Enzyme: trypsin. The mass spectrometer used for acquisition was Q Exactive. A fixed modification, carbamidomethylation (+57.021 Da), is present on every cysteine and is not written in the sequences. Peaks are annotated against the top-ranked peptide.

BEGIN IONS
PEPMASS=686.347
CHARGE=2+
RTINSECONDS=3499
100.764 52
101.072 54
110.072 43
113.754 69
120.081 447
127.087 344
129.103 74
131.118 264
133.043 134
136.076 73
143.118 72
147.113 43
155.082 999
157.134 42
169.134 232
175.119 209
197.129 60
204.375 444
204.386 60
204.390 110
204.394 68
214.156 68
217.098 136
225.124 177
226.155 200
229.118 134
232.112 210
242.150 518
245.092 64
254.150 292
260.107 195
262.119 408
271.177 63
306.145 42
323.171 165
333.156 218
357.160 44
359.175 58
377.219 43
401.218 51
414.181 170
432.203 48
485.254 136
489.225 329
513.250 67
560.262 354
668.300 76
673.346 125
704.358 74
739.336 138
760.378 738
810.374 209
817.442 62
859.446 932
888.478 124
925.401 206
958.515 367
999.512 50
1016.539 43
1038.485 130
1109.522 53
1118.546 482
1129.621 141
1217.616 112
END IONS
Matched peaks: y1+ (175.119), y3+ (432.203), y4+ (489.225), y5+ (560.262), y6+ (673.346), y7+ (760.378), y8+ (859.446), y9+ (958.515), y10+ (1118.546), y11+ (1217.616), b2+ (155.082), b3+ (254.150), b4+ (414.181), b5+ (513.250), a2+ (127.087), a3+ (226.155), a5+ (485.254), internal-PV-CO (169.134), internal-PV (197.129), internal-VC-CO (232.112), internal-IAG (242.150), internal-VC (260.107), internal-PVC (357.160), internal-VCV (359.175), C(cam) immonium (133.043)
Candidates, best first:
#1 GPVCVVSIAGPCR (99%)
Mods: only the fixed ones
Formula: C57H98N18O17S2
Calculated monoisotopic mass: 1370.6799 Da
Matched intensity: 61%
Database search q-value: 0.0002